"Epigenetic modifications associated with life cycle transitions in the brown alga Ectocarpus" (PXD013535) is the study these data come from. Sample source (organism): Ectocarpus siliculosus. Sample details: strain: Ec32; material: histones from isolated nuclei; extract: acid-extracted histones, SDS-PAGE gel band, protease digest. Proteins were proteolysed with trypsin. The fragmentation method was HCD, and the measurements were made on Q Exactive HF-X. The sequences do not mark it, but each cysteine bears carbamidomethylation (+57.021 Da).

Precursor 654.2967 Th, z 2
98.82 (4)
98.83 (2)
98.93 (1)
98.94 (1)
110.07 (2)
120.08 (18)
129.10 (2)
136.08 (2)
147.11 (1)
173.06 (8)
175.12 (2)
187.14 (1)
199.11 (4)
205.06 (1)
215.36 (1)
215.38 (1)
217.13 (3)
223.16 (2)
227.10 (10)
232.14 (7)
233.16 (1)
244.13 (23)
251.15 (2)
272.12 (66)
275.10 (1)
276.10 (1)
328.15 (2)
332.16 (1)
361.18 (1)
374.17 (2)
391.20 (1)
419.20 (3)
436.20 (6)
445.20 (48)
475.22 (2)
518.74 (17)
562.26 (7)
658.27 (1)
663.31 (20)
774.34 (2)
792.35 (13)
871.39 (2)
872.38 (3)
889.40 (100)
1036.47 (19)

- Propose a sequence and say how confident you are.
  DGVFPETSNEGR, probability 99%

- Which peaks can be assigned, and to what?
  immonium F 120.08 | b_2 173.06 | y_1 175.12 | internal PE-CO 199.11 | internal PE 227.10 | y_2 232.14 | a_3 244.13 | b_3 272.12 | internal PET 328.15 | y_3 361.18 | internal FPE 374.17 | a_4 391.20 | b_4 419.20 | y_8-H2O^2 436.20 | y_8^2 445.20 | y_4 475.22 | y_9^2 518.74 | y_5 562.26 | internal PETSNE 658.27 | y_6 663.31 | y_7-H2O 774.34 | y_7 792.35 | y_8-H2O 871.39 | y_8-NH3 872.38 | y_8 889.40 | y_9 1036.47